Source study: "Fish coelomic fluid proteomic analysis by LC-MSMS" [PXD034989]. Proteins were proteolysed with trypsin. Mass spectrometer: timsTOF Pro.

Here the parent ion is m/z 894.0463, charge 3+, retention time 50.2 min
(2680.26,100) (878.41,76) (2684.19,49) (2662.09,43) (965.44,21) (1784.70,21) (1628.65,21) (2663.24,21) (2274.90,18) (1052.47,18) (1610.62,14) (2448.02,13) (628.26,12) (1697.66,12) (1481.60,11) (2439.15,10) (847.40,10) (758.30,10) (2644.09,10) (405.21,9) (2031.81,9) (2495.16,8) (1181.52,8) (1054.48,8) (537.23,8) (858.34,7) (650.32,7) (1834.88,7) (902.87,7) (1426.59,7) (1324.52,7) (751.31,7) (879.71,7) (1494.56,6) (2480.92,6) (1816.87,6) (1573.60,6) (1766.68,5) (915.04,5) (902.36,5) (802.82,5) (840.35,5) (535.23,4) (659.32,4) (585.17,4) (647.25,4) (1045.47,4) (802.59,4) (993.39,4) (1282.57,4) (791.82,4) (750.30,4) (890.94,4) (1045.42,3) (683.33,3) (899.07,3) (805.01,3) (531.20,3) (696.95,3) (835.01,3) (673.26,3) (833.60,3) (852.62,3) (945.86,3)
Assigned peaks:
  537.23 y4+
  650.32 y5+
  878.41 y7+
  965.44 y8+
  1052.47 y9+
  1181.52 y10+
  1282.57 y11+
  405.21 b4+
  750.30 b13++
  1628.65 b14+
  858.34 b15++
  1324.52 b11-NH3+
  1481.60 b13-H2O+
  1610.62 b14-H2O+
  1697.66 b15-H2O+
  1784.70 b16-H2O+
Potential peptides:
1. SFGLYQHC(cam)C(cam)TSGTESSPMLETC(cam)K (0.90)
Modifications: carbamidomethylation on C8, carbamidomethylation on C9 and carbamidomethylation on C22
Formula: C110H170N30O40S4
Error: +3.6 ppm
Share of listed intensity explained: 34%
Bond coverage: 8 of 22
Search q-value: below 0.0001
Measured neutral mass: 2679.117 Da